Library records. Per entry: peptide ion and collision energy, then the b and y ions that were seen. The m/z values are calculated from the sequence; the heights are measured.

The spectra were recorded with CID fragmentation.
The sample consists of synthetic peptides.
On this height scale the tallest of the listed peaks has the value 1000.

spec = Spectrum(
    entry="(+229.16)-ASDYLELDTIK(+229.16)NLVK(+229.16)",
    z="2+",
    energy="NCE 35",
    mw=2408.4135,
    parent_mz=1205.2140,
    mz=[376.2757, 388.2393, 475.3441, 503.2663, 588.4282, 637.4340, 666.3297, 694.9475, 702.4711, 751.4895, 779.4137, 816.0108, 854.4821, 872.5529, 908.4563, 911.5035, 954.0845, 968.0456, 1011.5980, 1017.5798, 1021.5403, 1055.1140, 1059.7290, 1136.5673, 1172.8131, 1237.6150, 1273.8608, 1350.6990, 1388.8877, 1501.9718, 1631.0144, 1707.9569, 1744.0984, 1821.9999, 1907.1617, 1935.0839],
    ab=[160, 20, 90, 480, 50, 170, 180, 20, 140, 100, 230, 60, 90, 40, 480, 230, 670, 400, 70, 440, 190, 80, 400, 1000, 160, 90, 870, 60, 280, 280, 170, 110, 80, 70, 250, 80],
    ann=["y1", "b2", "y2", "b3", "y3", "y7++", "b4", "y8++", "y4", "y9++", "b5", "y10++", "b11++", "y11++", "b6", "b12++", "y12++", "b13++", "y13++", "b14++", "b7", "y14++", "y5", "b8", "y6", "b9", "y7", "b10", "y8", "y9", "y10", "b11", "y11", "b12", "y12", "b13"]
)

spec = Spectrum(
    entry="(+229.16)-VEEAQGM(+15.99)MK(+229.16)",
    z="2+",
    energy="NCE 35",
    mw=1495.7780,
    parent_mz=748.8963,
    mz=[329.2386, 376.2757, 458.2812, 507.3162, 587.3238, 654.3516, 658.3609, 711.3731, 786.4195, 839.4316, 843.4410, 910.4688, 990.4764, 1039.5114, 1121.5168, 1168.5540],
    ab=[330, 250, 530, 270, 1000, 80, 480, 370, 650, 180, 220, 540, 120, 330, 180, 380],
    ann=["b1", "y1", "b2", "y2", "b3", "y3", "b4", "y4", "b5", "y5", "b6", "y6", "b7", "y7", "b8", "y8"]
)

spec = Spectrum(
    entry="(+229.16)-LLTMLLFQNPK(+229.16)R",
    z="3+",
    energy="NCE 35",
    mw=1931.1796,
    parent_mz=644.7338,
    mz=[315.2184, 343.2543, 372.2399, 436.2692, 456.3383, 509.8034, 532.3768, 557.3860, 566.3455, 622.8875, 629.4296, 688.4265, 738.9315, 743.4725, 795.4736, 801.5106, 871.5311, 879.5413, 914.5946, 1018.5995, 1061.6631, 1131.6836, 1189.7217, 1303.7645],
    ab=[190, 310, 24, 48, 214, 190, 48, 143, 238, 786, 405, 476, 500, 95, 1000, 405, 71, 405, 333, 71, 95, 119, 24, 48],
    ann=["y3++", "b1", "y4++", "y5++", "b2", "y6++", "y2", "b3", "y7++", "y8++", "y3", "b4", "y10++", "y4", "y11++", "b5", "y5", "b11++", "b6", "y6", "b7", "y7", "b8", "b9"]
)

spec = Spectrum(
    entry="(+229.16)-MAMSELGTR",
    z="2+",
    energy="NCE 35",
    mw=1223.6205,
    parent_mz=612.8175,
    mz=[175.1190, 276.1666, 288.1610, 333.1881, 361.2107, 432.2478, 446.2722, 563.2883, 575.3148, 650.3203, 662.3468, 779.3629, 793.3873, 864.4244, 892.4470, 949.4684, 1050.5161],
    ab=[30, 10, 10, 120, 210, 180, 840, 220, 80, 140, 140, 1000, 180, 490, 310, 190, 150],
    ann=["y1", "y2", "y5++", "y3", "b1", "b2", "y4", "b3", "y5", "b4", "y6", "b5", "y7", "y8", "b6", "b7", "b8"]
)

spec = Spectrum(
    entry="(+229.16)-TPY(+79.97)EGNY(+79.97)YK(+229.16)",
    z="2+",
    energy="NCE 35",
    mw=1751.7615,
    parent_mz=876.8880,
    mz=[331.2179, 376.2757, 539.3391, 663.2563, 671.3003, 711.7827, 782.3687, 800.3429, 857.3644, 896.4117, 953.4331, 971.4073, 1082.4757, 1214.4370, 1325.5054, 1377.5002, 1422.5581],
    ab=[710, 420, 330, 40, 100, 310, 520, 260, 40, 110, 800, 70, 100, 100, 340, 180, 1000],
    ann=["b1", "y1", "y2", "y7++", "b3", "y8++", "y3", "b4", "b5", "y4", "y5", "b6", "y6", "b7", "y7", "b8", "y8"]
)

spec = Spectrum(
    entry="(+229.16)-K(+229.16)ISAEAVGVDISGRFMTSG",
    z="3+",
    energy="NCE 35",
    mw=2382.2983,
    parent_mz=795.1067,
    mz=[294.2177, 350.7597, 378.1789, 394.2757, 395.1595, 421.6949, 429.7943, 478.2369, 494.3156, 529.8342, 535.7504, 542.2279, 579.3683, 585.2846, 587.4281, 607.8791, 613.7953, 657.4133, 663.3295, 698.3290, 698.8481, 700.5121, 714.9268, 755.3505, 763.3694, 771.4688, 787.5442, 798.8879, 814.9848, 842.3825, 843.4955, 858.5813, 898.9460, 921.5461, 955.4666, 987.6239, 995.0803, 1058.6610, 1060.6006, 1070.4935, 1111.1244, 1157.7294, 1169.5619, 1214.7509, 1226.5834, 1313.8193, 1325.6519, 1396.6890, 1428.8462, 1525.7316, 1596.7687, 1683.8007],
    ab=[40, 50, 10, 70, 30, 10, 110, 20, 750, 830, 40, 50, 710, 50, 180, 680, 50, 450, 150, 160, 120, 400, 840, 420, 1000, 320, 40, 10, 170, 420, 160, 40, 40, 170, 450, 120, 100, 120, 330, 510, 90, 90, 100, 50, 440, 20, 90, 70, 10, 10, 10, 20],
    ann=["b1++", "b2++", "y7++", "b3++", "y4", "y8++", "b4++", "y9++", "b5++", "b6++", "y10++", "y5", "b7++", "y11++", "b1", "b8++", "y12++", "b9++", "y13++", "y6", "y14++", "b2", "b10++", "y7", "y15++", "b11++", "b3", "y16++", "b12++", "y8", "b13++", "b4", "y18++", "b14++", "y9", "b5", "b15++", "b6", "b16++", "y10", "b17++", "b7", "y11", "b8", "y12", "b9", "y13", "y14", "b10", "y15", "y16", "y17"]
)

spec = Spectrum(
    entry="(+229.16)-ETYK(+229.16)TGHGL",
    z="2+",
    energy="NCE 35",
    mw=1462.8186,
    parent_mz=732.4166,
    mz=[326.1823, 359.2128, 383.2037, 421.2583, 460.2605, 484.2514, 490.7945, 502.7899, 541.3184, 553.3138, 569.8290, 623.3238, 638.3585, 666.8693, 841.5093, 980.5817, 1004.5726, 1081.6294, 1105.6204, 1138.6509],
    ab=[60, 180, 40, 20, 120, 90, 120, 20, 240, 60, 190, 170, 1000, 610, 140, 140, 120, 90, 290, 100],
    ann=["y3", "b1", "y4", "y6++", "b2", "y5", "b4++", "y7++", "b5++", "y8++", "b6++", "b3", "b7++", "b8++", "y6", "b4", "y7", "b5", "y8", "b6"]
)

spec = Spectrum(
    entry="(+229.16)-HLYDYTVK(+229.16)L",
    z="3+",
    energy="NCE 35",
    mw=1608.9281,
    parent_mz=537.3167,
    mz=[322.1919, 379.7054, 426.7733, 461.2370, 480.3132, 484.2867, 489.3598, 511.7609, 561.2951, 588.4282, 643.3765, 689.4759, 758.4034, 921.4668],
    ab=[36, 214, 36, 321, 357, 36, 1000, 393, 179, 321, 71, 143, 107, 71],
    ann=["b3++", "b4++", "y5++", "b5++", "b2", "y6++", "y2", "b6++", "b7++", "y3", "b3", "y4", "b4", "b5"]
)

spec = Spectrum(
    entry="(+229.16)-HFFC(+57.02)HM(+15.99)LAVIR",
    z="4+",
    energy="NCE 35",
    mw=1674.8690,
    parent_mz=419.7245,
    mz=[175.1190, 184.1182, 229.6579, 257.6524, 286.2000, 288.2030, 320.1567, 331.1866, 339.1774, 359.7177, 367.2291, 369.1685, 387.2714, 388.2002, 406.8632, 411.2019, 428.2471, 430.5422, 437.2230, 458.3085, 463.5650, 479.7314, 501.2597, 508.2624, 514.2975, 553.2491, 571.3926, 581.7966, 609.7911, 645.3097, 655.3308, 661.3660, 694.8439, 718.4280, 821.3966],
    ab=[60, 40, 40, 40, 10, 110, 100, 40, 30, 190, 280, 1000, 410, 140, 500, 100, 30, 120, 190, 490, 90, 480, 40, 280, 90, 260, 210, 100, 70, 50, 60, 30, 10, 20, 50],
    ann=["y1", "b1++", "y4++", "b2++", "y5++", "y2", "b5+++", "b3++", "y8+++", "y6++", "b1", "b6+++", "y3", "y9+++", "b7+++", "b4++", "y7++", "b8+++", "y10+++", "y4", "b9+++", "b5++", "b10+++", "y8++", "b2", "b6++", "y5", "y9++", "b7++", "b8++", "y10++", "b3", "b9++", "y6", "b4"]
)

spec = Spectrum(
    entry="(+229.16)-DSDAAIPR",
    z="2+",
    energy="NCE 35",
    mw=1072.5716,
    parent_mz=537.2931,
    mz=[175.1190, 272.1717, 345.1971, 385.2558, 432.2292, 456.2929, 527.3300, 547.2561, 618.2932, 642.3569, 689.3303, 729.3890, 802.4144, 899.4672],
    ab=[100, 140, 180, 40, 50, 50, 1000, 1000, 70, 30, 290, 190, 440, 110],
    ann=["y1", "y2", "b1", "y3", "b2", "y4", "y5", "b3", "b4", "y6", "b5", "y7", "b6", "b7"]
)

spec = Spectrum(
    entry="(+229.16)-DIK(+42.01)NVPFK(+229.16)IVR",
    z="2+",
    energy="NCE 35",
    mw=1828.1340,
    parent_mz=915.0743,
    mz=[345.1971, 387.2714, 458.2812, 494.8289, 601.3846, 628.3867, 686.4373, 721.9422, 742.4297, 744.5293, 778.4843, 828.0184, 841.4981, 891.5977, 988.6505, 1085.6193, 1087.7189, 1201.7618, 1371.8674, 1442.8772, 1484.9514, 1555.9612, 1655.0297],
    ab=[210, 10, 120, 20, 20, 200, 60, 110, 1000, 60, 140, 150, 420, 30, 790, 20, 180, 260, 190, 30, 150, 30, 100],
    ann=["b1", "y3", "b2", "y6++", "y8++", "b3", "y9++", "b8++", "b4", "y4", "b9++", "b10++", "b5", "y5", "y6", "b7", "y7", "y8", "y9", "b8", "y10", "b9", "b10"]
)

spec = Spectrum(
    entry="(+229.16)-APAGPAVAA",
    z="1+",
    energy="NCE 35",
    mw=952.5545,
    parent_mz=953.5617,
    mz=[301.2073, 398.2601, 428.2504, 469.2972, 485.2718, 526.3187, 623.3714, 653.3617, 694.4086, 793.4769, 864.5141],
    ab=[90, 30, 40, 180, 50, 250, 20, 1000, 480, 970, 750],
    ann=["b1", "b2", "y5", "b3", "y6", "b4", "b5", "y8", "b6", "b7", "b8"]
)

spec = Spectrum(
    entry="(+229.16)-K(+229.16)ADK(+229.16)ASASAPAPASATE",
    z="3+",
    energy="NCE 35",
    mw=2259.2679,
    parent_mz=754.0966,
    mz=[249.1081, 387.2497, 575.2672, 644.9132, 680.4318, 723.9478, 743.3570, 759.4664, 773.4922, 807.9927, 843.5113, 927.5562, 971.0723, 972.4633, 1006.5908, 1057.1146],
    ab=[20, 30, 120, 10, 30, 80, 20, 150, 20, 20, 1000, 140, 130, 20, 150, 10],
    ann=["y2", "b3++", "y6", "b6++", "b7++", "b8++", "y8", "b9++", "b3", "b10++", "b11++", "b13++", "b14++", "y11", "b15++", "b16++"]
)